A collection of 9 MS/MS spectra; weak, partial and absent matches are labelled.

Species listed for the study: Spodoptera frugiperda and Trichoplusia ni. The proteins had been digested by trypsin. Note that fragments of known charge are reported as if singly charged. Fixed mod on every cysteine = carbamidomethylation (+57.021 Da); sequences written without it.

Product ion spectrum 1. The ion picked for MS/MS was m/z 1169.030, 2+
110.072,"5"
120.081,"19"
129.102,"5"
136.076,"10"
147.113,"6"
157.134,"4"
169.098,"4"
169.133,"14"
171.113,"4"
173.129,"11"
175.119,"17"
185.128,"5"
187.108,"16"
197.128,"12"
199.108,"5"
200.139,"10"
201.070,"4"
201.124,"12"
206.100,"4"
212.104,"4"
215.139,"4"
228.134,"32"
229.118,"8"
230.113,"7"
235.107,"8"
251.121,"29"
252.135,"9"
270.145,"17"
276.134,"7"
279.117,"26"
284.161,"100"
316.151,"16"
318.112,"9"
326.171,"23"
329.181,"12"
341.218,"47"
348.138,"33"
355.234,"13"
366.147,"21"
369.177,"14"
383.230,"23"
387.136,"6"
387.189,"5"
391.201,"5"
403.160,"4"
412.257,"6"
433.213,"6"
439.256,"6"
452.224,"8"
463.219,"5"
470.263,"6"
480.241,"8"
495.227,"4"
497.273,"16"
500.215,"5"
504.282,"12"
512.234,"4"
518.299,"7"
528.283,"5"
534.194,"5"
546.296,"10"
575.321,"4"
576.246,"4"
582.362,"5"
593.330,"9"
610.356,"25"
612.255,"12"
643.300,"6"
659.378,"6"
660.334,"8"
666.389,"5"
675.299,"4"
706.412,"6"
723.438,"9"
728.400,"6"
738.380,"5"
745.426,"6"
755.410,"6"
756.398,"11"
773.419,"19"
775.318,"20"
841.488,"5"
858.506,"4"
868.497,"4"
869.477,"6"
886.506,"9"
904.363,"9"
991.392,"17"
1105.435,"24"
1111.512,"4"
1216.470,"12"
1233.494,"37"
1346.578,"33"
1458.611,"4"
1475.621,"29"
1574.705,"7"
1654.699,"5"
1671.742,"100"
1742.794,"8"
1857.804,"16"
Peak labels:
m/z 175.119: y1 +R
m/z 452.224: y3 +NY
m/z 612.255: y4 +C
m/z 775.318: y5 +Y
m/z 904.363: y6 +E
m/z 991.392: y7 +S
m/z 1105.435: y8 +N
m/z 1233.494: y9 +Q
m/z 1346.578: y10 +I
m/z 1475.621: y11 +E
m/z 1671.742: y13 +PV
m/z 1857.804: y15 +DA
m/z 279.117: b2 +MF
m/z 366.147: b3 +S
m/z 1216.470: y9-NH3
m/z 348.138: b3-H2O
m/z 576.246: b5-H2O
m/z 251.121: a2
m/z 316.151: internal-SID
m/z 326.171: internal-PVE
m/z 387.189: internal-SIDA
m/z 439.256: internal-PVEI
m/z 463.219: internal-FSID
m/z 470.263: internal-VEIQ
m/z 120.081: imm F
m/z 136.076: imm Y
Candidate: MFSIDAPVEIQNSEYCNYR isolated at M+1
Chance of being right: 0.90
Molecular formula: C101H150N26O34S2; Calculated monoisotopic mass: 2335.0249 Da; Share of listed intensity explained: 42%; Order taken from the database: M1-F2, D5-A6, P7-V8, N17-Y18

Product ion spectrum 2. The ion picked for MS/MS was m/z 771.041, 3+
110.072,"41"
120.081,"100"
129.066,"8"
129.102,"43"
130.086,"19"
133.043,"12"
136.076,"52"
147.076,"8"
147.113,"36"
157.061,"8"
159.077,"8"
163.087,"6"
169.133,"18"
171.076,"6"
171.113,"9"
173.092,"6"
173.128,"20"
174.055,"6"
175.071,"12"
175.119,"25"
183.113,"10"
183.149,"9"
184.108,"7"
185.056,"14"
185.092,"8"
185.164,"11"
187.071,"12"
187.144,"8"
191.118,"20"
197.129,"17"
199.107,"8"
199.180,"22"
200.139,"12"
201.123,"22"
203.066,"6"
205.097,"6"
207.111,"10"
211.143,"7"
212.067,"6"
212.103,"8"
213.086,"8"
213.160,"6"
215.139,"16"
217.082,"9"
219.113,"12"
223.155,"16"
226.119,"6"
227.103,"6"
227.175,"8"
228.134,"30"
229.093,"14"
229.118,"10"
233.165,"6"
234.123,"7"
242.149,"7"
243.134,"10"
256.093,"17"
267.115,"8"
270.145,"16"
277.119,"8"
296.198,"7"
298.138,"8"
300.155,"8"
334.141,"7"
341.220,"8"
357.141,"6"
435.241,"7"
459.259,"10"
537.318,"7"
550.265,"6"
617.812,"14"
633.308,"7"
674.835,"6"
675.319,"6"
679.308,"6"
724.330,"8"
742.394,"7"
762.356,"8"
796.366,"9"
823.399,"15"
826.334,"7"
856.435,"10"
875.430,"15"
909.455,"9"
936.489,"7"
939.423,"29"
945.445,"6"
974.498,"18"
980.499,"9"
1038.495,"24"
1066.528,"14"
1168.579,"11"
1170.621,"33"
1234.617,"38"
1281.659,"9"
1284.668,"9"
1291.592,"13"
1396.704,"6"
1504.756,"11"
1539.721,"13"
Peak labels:
m/z 147.113: y1 +K
m/z 435.241: y3 +CK
m/z 550.265: y4 +D
m/z 679.308: y5 +E
m/z 939.423: y7 +LM[Oxidation]
m/z 1038.495: y8 +V
m/z 1234.617: y10 +PV
m/z 617.812: y10++
m/z 674.835: y11++ +N
m/z 175.071: b2 +SS
m/z 129.102: y1-H2O
m/z 130.086: y1-NH3
m/z 875.430: y7-CH4SO
m/z 974.498: y8-CH4SO
m/z 1170.621: y10-CH4SO
m/z 1284.668: y11-CH4SO
m/z 157.061: b2-H2O
m/z 270.145: b3-H2O
m/z 147.076: a2
m/z 296.198: internal-PVV
m/z 300.155: internal-GEL
m/z 334.141: internal-FGE
m/z 120.081: imm F
m/z 133.043: imm C(cam)
Candidate: SSINNFGELNPVVLM[Oxidation]EDCKK isolated at M+1
Chance of being right: 0.95
Molecular formula: C98H160N26O34S2; Calculated monoisotopic mass: 2309.1032 Da; Share of listed intensity explained: 36%; Order taken from the database: I3-L9, P11-V12, L14-M15, C18-K19

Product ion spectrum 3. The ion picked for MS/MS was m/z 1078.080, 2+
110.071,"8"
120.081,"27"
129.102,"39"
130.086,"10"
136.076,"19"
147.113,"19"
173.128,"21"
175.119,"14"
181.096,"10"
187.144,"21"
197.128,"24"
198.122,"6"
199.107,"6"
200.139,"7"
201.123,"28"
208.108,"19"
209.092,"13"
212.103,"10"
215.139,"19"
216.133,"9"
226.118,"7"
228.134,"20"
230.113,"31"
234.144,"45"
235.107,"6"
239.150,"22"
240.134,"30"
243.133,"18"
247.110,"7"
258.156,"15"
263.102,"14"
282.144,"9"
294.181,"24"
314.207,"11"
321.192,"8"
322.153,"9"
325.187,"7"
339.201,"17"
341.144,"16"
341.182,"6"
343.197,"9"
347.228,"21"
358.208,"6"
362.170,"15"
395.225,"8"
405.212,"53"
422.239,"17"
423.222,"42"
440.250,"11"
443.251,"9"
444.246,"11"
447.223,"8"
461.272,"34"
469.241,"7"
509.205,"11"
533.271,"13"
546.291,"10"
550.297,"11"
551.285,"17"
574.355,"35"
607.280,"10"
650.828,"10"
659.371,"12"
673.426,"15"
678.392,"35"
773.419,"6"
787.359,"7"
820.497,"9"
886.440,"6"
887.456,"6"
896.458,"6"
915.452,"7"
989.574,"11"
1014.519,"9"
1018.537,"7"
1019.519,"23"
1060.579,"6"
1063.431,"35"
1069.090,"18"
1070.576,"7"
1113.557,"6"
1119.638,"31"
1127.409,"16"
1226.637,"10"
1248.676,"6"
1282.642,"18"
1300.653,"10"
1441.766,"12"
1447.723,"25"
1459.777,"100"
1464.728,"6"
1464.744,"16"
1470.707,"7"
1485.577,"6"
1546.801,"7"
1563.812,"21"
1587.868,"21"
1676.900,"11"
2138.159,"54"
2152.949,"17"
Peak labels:
m/z 147.113: y1 +K
m/z 234.144: y2 +S
m/z 347.228: y3 +L
m/z 461.272: y4 +N
m/z 574.355: y5 +L
m/z 673.426: y6 +V
m/z 820.497: y7 +F
m/z 1119.638: y10 +PTT
m/z 1248.676: y11 +E
m/z 1459.777: y13 +PN
m/z 1587.868: y14 +K
m/z 226.118: b2 +QP
m/z 339.201: b3 +L
m/z 440.250: b4 +T
m/z 129.102: y1-H2O
m/z 130.086: y1-NH3
m/z 216.133: y2-H2O
m/z 444.246: y4-NH3
m/z 1441.766: y13-H2O
m/z 208.108: b2-H2O
m/z 209.092: b2-NH3
m/z 321.192: b3-H2O
m/z 422.239: b4-H2O
m/z 423.222: b4-NH3
m/z 550.297: b5-H2O
m/z 551.285: b5-NH3
m/z 678.392: b6-H2O
m/z 1018.537: b9-H2O
m/z 1019.519: b9-NH3
m/z 1464.744: b13-H2O
m/z 1563.812: b14-H2O
m/z 1676.900: b15-H2O
m/z 896.458: b16-NH3++
m/z 198.122: a2
m/z 1069.090: prec-H2O++
m/z 173.128: internal-LS-CO
m/z 181.096: internal-PT-H2O
m/z 187.144: internal-LT-CO
m/z 197.128: internal-LT-H2O
m/z 199.107: internal-PT
m/z 200.139: internal-LN-CO
m/z 201.123: internal-LS
m/z 212.103: internal-PN
m/z 215.139: internal-LT
m/z 228.134: internal-LN
m/z 230.113: internal-TQ
m/z 325.187: internal-LTQ-H2O
m/z 341.144: internal-PNE
m/z 343.197: internal-LTQ
m/z 358.208: internal-TQK
m/z 447.223: internal-PTTF
m/z 469.241: internal-KPNE
m/z 546.291: internal-PTTFV
m/z 659.371: internal-PTTFVL
m/z 120.081: imm F
Candidate: QPLTQKPNEPTTFVLNLSK
Chance of being right: 0.90
Molecular formula: C97H159N25O30; Calculated monoisotopic mass: 2154.1685 Da; Share of listed intensity explained: 62%; Order taken from the database: Q1-P2, P7-N8, P10-T12

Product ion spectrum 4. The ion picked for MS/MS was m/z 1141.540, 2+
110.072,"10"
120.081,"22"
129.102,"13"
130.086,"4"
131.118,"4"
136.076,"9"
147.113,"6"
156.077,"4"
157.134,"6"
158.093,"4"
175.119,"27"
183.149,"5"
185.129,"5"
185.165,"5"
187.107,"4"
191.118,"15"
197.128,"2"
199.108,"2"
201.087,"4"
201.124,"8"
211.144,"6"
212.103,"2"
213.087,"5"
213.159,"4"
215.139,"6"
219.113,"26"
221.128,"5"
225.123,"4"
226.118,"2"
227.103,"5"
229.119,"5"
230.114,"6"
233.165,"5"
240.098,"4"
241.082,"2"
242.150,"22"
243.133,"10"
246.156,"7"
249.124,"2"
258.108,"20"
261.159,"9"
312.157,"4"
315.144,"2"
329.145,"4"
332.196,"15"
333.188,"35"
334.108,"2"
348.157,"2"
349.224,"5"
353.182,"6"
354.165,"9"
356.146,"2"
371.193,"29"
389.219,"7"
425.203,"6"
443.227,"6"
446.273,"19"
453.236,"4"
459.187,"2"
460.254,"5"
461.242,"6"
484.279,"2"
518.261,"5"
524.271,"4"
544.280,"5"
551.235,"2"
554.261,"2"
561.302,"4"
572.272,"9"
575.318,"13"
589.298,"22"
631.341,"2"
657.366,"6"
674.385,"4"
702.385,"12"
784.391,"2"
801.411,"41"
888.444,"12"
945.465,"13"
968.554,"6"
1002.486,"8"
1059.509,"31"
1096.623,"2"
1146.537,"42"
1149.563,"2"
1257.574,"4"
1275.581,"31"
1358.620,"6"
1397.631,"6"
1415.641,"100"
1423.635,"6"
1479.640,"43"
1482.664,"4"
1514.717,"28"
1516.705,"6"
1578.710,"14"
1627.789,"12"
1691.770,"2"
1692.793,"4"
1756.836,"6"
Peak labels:
m/z 175.119: y1 +R
m/z 246.156: y2 +A
m/z 333.188: y3 +S
m/z 446.273: y4 +I
m/z 575.318: y5 +E
m/z 801.411: y7 +PE
m/z 888.444: y8 +S
m/z 945.465: y9 +G
m/z 1002.486: y10 +G
m/z 1059.509: y11 +G
m/z 1146.537: y12 +S
m/z 1275.581: y13 +E
m/z 1479.640: y15 +GM[Oxidation]
m/z 1578.710: y16 +V
m/z 219.113: b2 +AF
m/z 332.196: b3 +L
m/z 460.254: b4 +Q
m/z 589.298: b5 +E
m/z 702.385: b6 +L
m/z 158.093: y1-NH3
m/z 784.391: y7-NH3
m/z 1257.574: y13-H2O
m/z 1358.620: y14-CH4SO
m/z 1415.641: y15-CH4SO
m/z 1514.717: y16-CH4SO
m/z 1627.789: y17-CH4SO
m/z 1756.836: y18-CH4SO
m/z 443.227: b4-NH3
m/z 572.272: b5-NH3
m/z 191.118: a2
m/z 561.302: a5
m/z 674.385: a6
m/z 185.165: internal-LV-CO
m/z 199.108: internal-PE-CO
m/z 201.124: internal-IS
m/z 213.159: internal-LV
m/z 215.139: internal-EL-CO
m/z 225.123: internal-EL-H2O
m/z 227.103: internal-PE
m/z 230.114: internal-QE-CO
m/z 233.165: internal-FL-CO
m/z 240.098: internal-QE-H2O
m/z 242.150: internal-LQ
m/z 243.133: internal-EL
m/z 258.108: internal-QE
m/z 261.159: internal-FL
m/z 334.108: internal-GM[Oxidation]E
m/z 353.182: internal-LQE-H2O
m/z 356.146: internal-PEE
m/z 371.193: internal-LQE
m/z 389.219: internal-FLQ
m/z 484.279: internal-LQEL
m/z 518.261: internal-FLQE
m/z 120.081: imm F
Candidate: AFLQELVGM[Oxidation]ESGGGSPEEISAR isolated at M+2
Chance of being right: 0.90
Molecular formula: C96H154N26O36S; Calculated monoisotopic mass: 2279.0740 Da; Share of listed intensity explained: 79%; Order taken from the database: A1-F2, G8-M9, P16-E17

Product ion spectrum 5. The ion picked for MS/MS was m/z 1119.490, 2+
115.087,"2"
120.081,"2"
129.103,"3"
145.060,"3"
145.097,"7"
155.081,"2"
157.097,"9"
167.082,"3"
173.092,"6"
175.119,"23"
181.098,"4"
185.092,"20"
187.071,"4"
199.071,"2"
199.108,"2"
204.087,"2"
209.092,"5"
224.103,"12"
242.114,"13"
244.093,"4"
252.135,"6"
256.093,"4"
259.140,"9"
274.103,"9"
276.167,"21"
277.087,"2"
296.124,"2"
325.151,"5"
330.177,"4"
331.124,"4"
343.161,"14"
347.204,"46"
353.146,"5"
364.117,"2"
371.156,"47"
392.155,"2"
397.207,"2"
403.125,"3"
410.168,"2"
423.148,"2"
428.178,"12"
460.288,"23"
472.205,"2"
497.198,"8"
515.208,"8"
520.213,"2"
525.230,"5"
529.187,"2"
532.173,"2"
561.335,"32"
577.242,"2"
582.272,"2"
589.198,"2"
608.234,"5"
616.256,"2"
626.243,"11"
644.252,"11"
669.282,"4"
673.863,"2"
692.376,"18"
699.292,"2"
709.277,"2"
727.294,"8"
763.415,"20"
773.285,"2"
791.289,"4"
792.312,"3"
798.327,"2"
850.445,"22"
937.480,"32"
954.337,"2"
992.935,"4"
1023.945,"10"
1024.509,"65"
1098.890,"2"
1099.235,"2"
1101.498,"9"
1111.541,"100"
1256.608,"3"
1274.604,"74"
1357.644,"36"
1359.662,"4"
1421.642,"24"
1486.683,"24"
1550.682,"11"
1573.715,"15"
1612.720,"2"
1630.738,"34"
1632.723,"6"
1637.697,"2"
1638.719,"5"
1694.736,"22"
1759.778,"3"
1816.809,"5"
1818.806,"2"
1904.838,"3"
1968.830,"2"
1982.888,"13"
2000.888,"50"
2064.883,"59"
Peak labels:
m/z 175.119: y1 +R
m/z 276.167: y2 +T
m/z 347.204: y3 +A
m/z 460.288: y4 +L
m/z 561.335: y5 +T
m/z 692.376: y6 +M
m/z 763.415: y7 +A
m/z 850.445: y8 +S
m/z 937.480: y9 +S
m/z 1024.509: y10 +S
m/z 1111.541: y11 +S
m/z 1274.604: y12 +Y
m/z 1421.642: y13 +M[Oxidation]
m/z 1550.682: y14 +E
m/z 1694.736: y16 +GS
m/z 2064.883: y20
m/z 173.092: b2 +AT
m/z 259.140: y2-NH3
m/z 330.177: y3-NH3
m/z 1357.644: y13-CH4SO
m/z 1486.683: y14-CH4SO
m/z 1573.715: y15-CH4SO
m/z 1630.738: y16-CH4SO
m/z 1759.778: y17-CH4SO
m/z 1816.809: y18-CH4SO
m/z 2000.888: y20-CH4SO
m/z 1023.945: y20-H2O++
m/z 155.081: b2-H2O
m/z 252.135: b3-H2O
m/z 525.230: b6-H2O
m/z 669.282: b8-H2O
m/z 798.327: b9-H2O
m/z 145.097: a2
m/z 145.060: internal-SG
m/z 157.097: internal-PS-CO
m/z 167.082: internal-PS-H2O
m/z 181.098: internal-TP-H2O
m/z 185.092: internal-PS
m/z 187.071: internal-GE
m/z 199.108: internal-TP
m/z 224.103: internal-PSG-H2O
m/z 242.114: internal-PSG
m/z 244.093: internal-GEG
m/z 256.093: internal-SGE-H2O
m/z 274.103: internal-SGE
m/z 277.087: internal-EM[Oxidation]
m/z 331.124: internal-SGEG
m/z 343.161: internal-TPSG
m/z 364.117: internal-SEM[Oxidation]
m/z 371.156: internal-PSGE
m/z 428.178: internal-PSGEG
m/z 515.208: internal-PSGEGS
Candidate: ATPSGEGSEM[Oxidation]YSSSSAMTLATR isolated at M+1
Chance of being right: 0.99
Molecular formula: C89H145N25O38S2; Calculated monoisotopic mass: 2235.9624 Da; Share of listed intensity explained: 85%; Order taken from the database: A1-T2, P3-E6, G7-S8

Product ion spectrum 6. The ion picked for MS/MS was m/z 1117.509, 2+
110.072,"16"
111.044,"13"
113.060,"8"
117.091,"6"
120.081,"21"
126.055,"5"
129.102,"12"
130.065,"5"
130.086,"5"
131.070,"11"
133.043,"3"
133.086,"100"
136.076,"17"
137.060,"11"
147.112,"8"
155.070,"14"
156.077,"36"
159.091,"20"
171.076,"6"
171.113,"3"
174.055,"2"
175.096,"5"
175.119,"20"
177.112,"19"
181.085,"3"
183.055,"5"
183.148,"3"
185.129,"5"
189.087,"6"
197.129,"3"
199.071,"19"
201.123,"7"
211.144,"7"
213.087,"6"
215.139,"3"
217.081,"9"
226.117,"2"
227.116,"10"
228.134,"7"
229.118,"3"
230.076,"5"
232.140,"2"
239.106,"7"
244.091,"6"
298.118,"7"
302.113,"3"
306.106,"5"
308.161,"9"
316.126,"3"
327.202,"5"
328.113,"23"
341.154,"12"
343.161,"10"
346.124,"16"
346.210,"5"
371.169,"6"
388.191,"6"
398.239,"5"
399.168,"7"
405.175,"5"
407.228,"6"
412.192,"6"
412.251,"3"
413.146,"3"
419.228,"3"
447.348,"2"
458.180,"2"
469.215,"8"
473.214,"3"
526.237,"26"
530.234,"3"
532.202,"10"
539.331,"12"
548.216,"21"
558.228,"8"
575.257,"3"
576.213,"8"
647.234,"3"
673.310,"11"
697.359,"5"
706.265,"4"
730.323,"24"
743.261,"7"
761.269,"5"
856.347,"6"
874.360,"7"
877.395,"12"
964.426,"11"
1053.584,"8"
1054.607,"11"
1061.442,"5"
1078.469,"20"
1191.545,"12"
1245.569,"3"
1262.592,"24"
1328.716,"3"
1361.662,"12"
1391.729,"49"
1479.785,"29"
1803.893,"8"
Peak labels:
m/z 156.077: y1 +H
m/z 227.116: y2 +A
m/z 341.154: y3 +N
m/z 412.192: y4 +A
m/z 469.215: y5 +G
m/z 526.237: y6 +G
m/z 673.310: y7 +F
m/z 730.323: y8 +G
m/z 877.395: y9 +F
m/z 964.426: y10 +S
m/z 1078.469: y11 +N
m/z 1191.545: y12 +I
m/z 1262.592: y13 +A
m/z 1361.662: y14 +V
m/z 1061.442: y11-NH3
m/z 1245.569: y13-NH3
m/z 199.071: b2-NH3
m/z 328.113: b3-NH3
m/z 743.261: b7-NH3
m/z 856.347: b8-NH3
m/z 228.134: internal-GGL
m/z 230.076: internal-DGG
m/z 327.202: internal-GGLV
m/z 343.161: internal-DGGL
m/z 398.239: internal-VAIN
m/z 532.202: internal-TEWD
m/z 110.072: imm H
m/z 120.081: imm F
m/z 159.091: imm W
Candidate: NTEWDGGLVAINSFGFGGANAH
Chance of being right: 0.90
Molecular formula: C99H140N28O32; Calculated monoisotopic mass: 2233.0188 Da; Share of listed intensity explained: 38%; Order taken from the database: N1-L8

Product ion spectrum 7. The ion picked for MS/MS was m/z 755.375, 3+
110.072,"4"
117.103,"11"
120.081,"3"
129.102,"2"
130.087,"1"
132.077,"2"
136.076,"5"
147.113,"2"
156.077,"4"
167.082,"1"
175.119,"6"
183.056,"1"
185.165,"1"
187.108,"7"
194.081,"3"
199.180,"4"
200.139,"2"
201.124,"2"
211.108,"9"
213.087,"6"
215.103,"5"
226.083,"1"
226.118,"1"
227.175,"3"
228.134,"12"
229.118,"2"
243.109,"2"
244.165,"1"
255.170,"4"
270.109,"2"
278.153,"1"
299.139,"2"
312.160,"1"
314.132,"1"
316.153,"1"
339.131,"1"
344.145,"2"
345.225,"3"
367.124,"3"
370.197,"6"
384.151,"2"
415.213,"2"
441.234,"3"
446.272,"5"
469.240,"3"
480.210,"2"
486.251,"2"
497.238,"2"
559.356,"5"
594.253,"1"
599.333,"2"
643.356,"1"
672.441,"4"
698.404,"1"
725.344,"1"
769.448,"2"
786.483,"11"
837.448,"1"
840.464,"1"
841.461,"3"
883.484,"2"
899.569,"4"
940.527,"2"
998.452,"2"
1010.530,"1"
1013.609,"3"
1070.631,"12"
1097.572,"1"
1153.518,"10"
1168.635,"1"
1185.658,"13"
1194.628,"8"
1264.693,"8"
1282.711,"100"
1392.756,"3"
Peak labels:
m/z 156.077: y1 +H
m/z 215.103: y3++ +CI
m/z 1153.518: y10
m/z 227.175: b2 +LL
m/z 883.484: b8
m/z 199.180: a2
m/z 110.072: imm H
m/z 136.076: imm Y
Candidate: LLNQSVDLDLPGAAQHYCIH
Chance of being right: 0.20
Other possibilities: DISHKSCMVM[Oxidation]RLMGDLLNK (confidence 0.10)
The fragments do not clearly separate these candidates.

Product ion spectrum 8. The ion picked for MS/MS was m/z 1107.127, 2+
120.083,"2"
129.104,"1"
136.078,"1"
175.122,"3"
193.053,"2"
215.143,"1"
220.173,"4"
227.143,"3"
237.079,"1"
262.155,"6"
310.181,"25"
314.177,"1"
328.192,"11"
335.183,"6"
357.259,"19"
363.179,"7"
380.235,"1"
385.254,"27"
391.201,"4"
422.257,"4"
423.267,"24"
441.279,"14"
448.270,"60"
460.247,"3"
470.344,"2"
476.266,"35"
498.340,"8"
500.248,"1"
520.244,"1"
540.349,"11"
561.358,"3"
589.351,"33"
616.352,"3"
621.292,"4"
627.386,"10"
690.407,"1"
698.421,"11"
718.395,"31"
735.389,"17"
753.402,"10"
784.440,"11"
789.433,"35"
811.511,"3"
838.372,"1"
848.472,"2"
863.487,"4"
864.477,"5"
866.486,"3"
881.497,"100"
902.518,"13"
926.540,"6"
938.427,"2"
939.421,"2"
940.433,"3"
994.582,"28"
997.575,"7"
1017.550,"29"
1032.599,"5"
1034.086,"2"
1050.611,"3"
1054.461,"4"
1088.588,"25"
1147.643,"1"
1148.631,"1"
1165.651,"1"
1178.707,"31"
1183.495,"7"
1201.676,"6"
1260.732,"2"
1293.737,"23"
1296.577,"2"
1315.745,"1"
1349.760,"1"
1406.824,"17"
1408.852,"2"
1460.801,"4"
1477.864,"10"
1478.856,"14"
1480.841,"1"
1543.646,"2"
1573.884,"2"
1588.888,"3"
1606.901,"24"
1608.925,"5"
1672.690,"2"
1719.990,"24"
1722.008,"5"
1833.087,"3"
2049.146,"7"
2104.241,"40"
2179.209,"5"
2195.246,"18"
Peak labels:
m/z 753.402: y6
m/z 866.486: y7 +I
m/z 994.582: y8 +K
m/z 1477.864: y13
m/z 621.292: b5
m/z 1606.901: b14
m/z 735.389: y6-H2O
m/z 848.472: y7-H2O
m/z 1573.884: y14-H2O
m/z 1588.888: b14-H2O
m/z 120.083: imm F
m/z 136.078: imm Y
m/z 1478.856: y13 13C
Candidate: SIAYWNGLLSLKIFEKTTK isolated at M+1
Chance of being right: 0.40

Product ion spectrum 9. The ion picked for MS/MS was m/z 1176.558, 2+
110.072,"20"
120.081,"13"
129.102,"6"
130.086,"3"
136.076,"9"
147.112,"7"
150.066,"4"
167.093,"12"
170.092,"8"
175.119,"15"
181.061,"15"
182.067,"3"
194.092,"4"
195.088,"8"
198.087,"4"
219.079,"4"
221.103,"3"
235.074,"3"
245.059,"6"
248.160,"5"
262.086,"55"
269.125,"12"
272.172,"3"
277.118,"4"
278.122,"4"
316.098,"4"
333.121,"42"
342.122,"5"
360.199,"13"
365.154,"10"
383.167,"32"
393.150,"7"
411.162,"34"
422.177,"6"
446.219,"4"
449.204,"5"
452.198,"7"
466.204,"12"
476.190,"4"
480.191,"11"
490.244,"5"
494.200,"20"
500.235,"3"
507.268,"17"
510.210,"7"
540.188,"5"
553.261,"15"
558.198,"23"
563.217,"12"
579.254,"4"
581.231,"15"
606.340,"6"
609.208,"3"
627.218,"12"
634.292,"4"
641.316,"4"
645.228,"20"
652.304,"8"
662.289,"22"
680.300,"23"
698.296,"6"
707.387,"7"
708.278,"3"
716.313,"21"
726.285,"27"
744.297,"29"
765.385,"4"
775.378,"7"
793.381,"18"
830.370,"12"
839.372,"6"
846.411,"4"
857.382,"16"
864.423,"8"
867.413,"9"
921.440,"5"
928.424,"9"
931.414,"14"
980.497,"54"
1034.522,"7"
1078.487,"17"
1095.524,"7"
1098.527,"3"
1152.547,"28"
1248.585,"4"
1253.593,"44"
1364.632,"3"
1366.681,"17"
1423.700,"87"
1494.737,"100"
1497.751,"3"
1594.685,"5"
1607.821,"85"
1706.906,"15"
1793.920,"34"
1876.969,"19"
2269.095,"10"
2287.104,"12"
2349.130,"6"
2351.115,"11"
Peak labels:
m/z 175.119: y1 +R
m/z 360.199: y3 +GQ
m/z 507.268: y4 +F
m/z 606.340: y5 +V
m/z 707.387: y6 +T
m/z 867.413: y7 +C
m/z 980.497: y8 +L
m/z 1095.524: y9 +D
m/z 1152.547: y10 +G
m/z 1253.593: y11 +T
m/z 1366.681: y12 +L
m/z 1423.700: y13 +G
m/z 1494.737: y14 +A
m/z 1607.821: y15 +I
m/z 1793.920: y17 +SV
m/z 411.162: b4
m/z 558.198: b5 +M[Oxidation]
m/z 645.228: b6 +S
m/z 744.297: b7 +V
m/z 857.382: b8 +I
m/z 928.424: b9 +A
m/z 1098.527: b11 +GL
m/z 490.244: y4-NH3
m/z 1876.969: y18-CH4SO
m/z 393.150: b4-H2O
m/z 494.200: b5-CH4SO
m/z 540.188: b5-H2O
m/z 581.231: b6-CH4SO
m/z 627.218: b6-H2O
m/z 680.300: b7-CH4SO
m/z 726.285: b7-H2O
m/z 793.381: b8-CH4SO
m/z 839.372: b8-H2O
m/z 864.423: b9-CH4SO
m/z 921.440: b10-CH4SO
m/z 1034.522: b11-CH4SO
m/z 383.167: a4
m/z 2351.115: prec
m/z 167.093: internal-GH-CO
m/z 195.088: internal-GH
m/z 235.074: internal-M[Oxidation]S
m/z 262.086: internal-CT
m/z 342.122: internal-GHM[Oxidation]
m/z 110.072: imm H
m/z 120.081: imm F
Candidate: TDGHM[Oxidation]SVIAGLTGDLCTVFGQR isolated at M+1
Chance of being right: 0.99
Molecular formula: C98H159N29O34S2; Calculated monoisotopic mass: 2350.1046 Da; Share of listed intensity explained: 70%; Order taken from the database: T1-H4, G20-Q21